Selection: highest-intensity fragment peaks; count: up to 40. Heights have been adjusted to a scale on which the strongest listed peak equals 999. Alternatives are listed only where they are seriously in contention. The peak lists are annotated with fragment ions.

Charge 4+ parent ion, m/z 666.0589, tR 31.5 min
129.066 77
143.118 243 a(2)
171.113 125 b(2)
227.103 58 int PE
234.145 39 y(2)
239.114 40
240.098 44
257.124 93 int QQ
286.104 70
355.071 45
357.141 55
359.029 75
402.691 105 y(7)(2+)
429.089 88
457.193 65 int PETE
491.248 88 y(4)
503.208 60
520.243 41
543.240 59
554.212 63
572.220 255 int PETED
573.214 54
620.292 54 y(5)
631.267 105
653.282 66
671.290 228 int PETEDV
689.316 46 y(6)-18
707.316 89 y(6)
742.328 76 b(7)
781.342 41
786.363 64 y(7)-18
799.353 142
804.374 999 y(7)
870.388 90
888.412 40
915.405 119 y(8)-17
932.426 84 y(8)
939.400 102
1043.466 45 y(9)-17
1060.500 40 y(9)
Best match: AVPETEDVQASVSDTAQQPSEEQSK via the M+1 peak
Probability: 90%
Could also be: none in contention
Mods: none
Theoretical neutral mass: 2659.2097 Da
From protein: AN1-type zinc finger protein 6 (ZFAND6, Q6FIF0)
Species: Homo sapiens
Measured neutral mass: 2660.206 Da (M+1 peak)
Order not fixed by the main ion series: A1-V2, P3-D7, V8-A16, E22-Q23, S24-K25

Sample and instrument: The sample derives from Homo sapiens. Enzyme: trypsin. Which fragmentation method? HCD.